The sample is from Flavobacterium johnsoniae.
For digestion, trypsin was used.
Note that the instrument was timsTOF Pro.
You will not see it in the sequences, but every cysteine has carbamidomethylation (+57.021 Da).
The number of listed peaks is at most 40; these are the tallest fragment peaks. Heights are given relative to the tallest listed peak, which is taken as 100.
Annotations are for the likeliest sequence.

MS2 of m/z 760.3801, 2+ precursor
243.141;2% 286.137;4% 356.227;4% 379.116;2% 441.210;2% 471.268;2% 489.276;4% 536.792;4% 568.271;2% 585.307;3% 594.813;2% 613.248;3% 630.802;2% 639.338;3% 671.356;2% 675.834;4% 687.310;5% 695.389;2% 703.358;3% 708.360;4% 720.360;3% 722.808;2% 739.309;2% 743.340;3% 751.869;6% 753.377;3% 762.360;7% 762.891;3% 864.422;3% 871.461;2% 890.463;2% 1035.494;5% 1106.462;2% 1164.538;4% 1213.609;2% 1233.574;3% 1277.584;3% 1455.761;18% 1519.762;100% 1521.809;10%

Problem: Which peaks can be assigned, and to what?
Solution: {"y4": 489.28, "y7 +EM(+15.99)V": 864.42, "y10 +NDA": 1164.54, "y12++ +KL": 703.36, "b2 +NK": 243.14, "b3 +L": 356.23, "b5 +ND": 585.31, "y4-H2O": 471.27, "y8-CH4SO": 871.46, "y11-CH4SO": 1213.61, "y11-NH3++": 630.80, "y12-CH4SO++": 671.36, "b5-NH3": 568.27, "p-NH3++": 751.87}

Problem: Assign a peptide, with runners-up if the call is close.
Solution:
  NKLNDAEM(+15.99)VLSNR: very strong, 99%